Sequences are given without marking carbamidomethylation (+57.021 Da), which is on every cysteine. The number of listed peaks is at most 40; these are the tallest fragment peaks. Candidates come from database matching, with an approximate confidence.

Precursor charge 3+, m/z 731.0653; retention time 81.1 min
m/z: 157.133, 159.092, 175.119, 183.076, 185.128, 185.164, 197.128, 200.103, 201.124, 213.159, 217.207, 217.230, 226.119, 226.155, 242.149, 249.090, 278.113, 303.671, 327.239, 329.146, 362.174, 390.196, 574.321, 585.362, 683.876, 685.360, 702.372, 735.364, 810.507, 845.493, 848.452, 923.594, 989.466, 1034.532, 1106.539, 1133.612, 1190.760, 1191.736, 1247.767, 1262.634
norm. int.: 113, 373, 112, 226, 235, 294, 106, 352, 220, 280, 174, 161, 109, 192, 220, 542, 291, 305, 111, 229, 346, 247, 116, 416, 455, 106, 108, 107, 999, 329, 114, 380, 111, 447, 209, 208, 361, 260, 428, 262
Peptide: M[Oxidation]TIYNFSAGPAVLPKPVLEK 90%
Modified residues: oxidation on M1
Elemental formula: C102H163N23O28S
Monoisotopic mass: 2190.1759 Da
Share of listed intensity explained: 34%
Backbone bonds with an ion: 7 of 19
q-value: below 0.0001
Source protein: Phosphoserine aminotransferase (serC, Q8DSV3)
Residues: 1-20
Organism: Streptococcus mutans
Observed mass: 2190.174 Da
Peak assignments:
- y5+, 585.362
- y7+, 810.507
- y8+, 923.594
- y11+, 1190.760
- y12+, 1247.767
- b2+, 249.090
- b3+, 362.174
- internal AGP, 226.119

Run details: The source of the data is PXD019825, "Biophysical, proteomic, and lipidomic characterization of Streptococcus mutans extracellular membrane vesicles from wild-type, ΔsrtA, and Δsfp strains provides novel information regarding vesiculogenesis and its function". Material from Streptococcus mutans serotype C was analysed. Digestion was done with trypsin. Measured on Q Exactive HF.